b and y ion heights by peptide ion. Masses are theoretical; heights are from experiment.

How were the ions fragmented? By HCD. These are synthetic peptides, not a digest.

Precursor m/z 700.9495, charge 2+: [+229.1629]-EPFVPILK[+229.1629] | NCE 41
> 350.252, 2 = y4^2
> 359.213, 78 = b1
> 376.276, 41 = y1
> 456.266, 15 = b2
> 489.360, 38 = y2
> 602.444, 7 = y3
> 603.334, 46 = b3
> 699.497, 100 = y4
> 702.402, 30 = b4
> 798.565, 9 = y5
> 799.455, 2 = b5
> 912.539, 4 = b6
> 945.633, 2 = y6
> 1025.623, 1 = b7
> 1042.686, 13 = y7

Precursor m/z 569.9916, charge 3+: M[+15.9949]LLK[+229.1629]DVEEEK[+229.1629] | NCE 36
> 261.127, 29 = b2
> 366.238, 11 = b4^2
> 374.211, 18 = b3
> 376.276, 93 = y1
> 423.751, 17 = b5^2
> 473.286, 22 = b6^2
> 505.318, 42 = y2
> 537.807, 52 = b7^2
> 634.361, 58 = y3
> 667.882, 43 = y7^2
> 724.424, 52 = y8^2
> 763.404, 100 = y4
> 862.472, 20 = y5
> 977.499, 16 = y6

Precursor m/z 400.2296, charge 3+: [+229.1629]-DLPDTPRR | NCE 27
> 175.119, 4 = y1
> 214.640, 3 = y3^2
> 265.164, 100 = y4^2
> 345.197, 8 = b1
> 371.204, 2 = y6^2
> 427.746, 11 = y7^2
> 458.281, 9 = b2
> 512.785, 2 = b7^2
> 670.361, 21 = b4

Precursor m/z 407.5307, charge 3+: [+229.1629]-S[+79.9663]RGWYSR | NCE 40
> 175.119, 56 = y1
> 213.111, 4 = y3^2
> 262.151, 52 = y2
> 277.138, 2 = b2^2
> 397.169, 1 = b1
> 412.712, 5 = y6^2
> 425.214, 100 = y3
> 480.221, 2 = b5^2
> 611.294, 14 = y4
> 668.315, 25 = y5

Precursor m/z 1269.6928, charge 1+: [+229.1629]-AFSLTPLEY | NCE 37
> 301.207, 36 = b1
> 448.276, 39 = b2
> 521.261, 3 = y4
> 535.308, 100 = b3
> 648.392, 52 = b4
> 749.440, 30 = b5
> 959.576, 2 = b7
> 1088.619, 1 = b8

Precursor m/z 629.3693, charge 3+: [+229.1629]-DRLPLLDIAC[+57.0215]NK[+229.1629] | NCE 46
> 251.153, 31 = b2^2
> 307.695, 5 = b3^2
> 325.678, 1 = y3^2
> 345.197, 13 = b1
> 356.221, 13 = b4^2
> 376.276, 32 = y1
> 412.763, 14 = b5^2
> 469.305, 13 = b6^2
> 490.319, 27 = y2
> 501.298, 16 = b2
> 526.819, 100 = b7^2
> 583.361, 4 = b8^2
> 614.382, 4 = b3
> 618.879, 2 = b9^2
> 650.349, 26 = y3
> 711.435, 3 = b4
> 721.386, 23 = y4
> 824.519, 10 = b5
> 834.471, 7 = y5
> 937.603, 4 = b6
> 949.497, 4 = y6
> 1052.630, 26 = b7
> 1062.582, 1 = y7
> 1165.714, 1 = b8

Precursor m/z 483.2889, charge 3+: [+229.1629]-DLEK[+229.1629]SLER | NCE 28
> 175.119, 48 = y1
> 304.162, 2 = y2
> 345.197, 11 = b1
> 431.271, 14 = y5^2
> 472.794, 14 = b4^2
> 495.793, 4 = y6^2
> 516.310, 17 = b5^2
> 552.335, 28 = y7^2
> 572.853, 29 = b6^2
> 587.324, 4 = b3
> 637.374, 100 = b7^2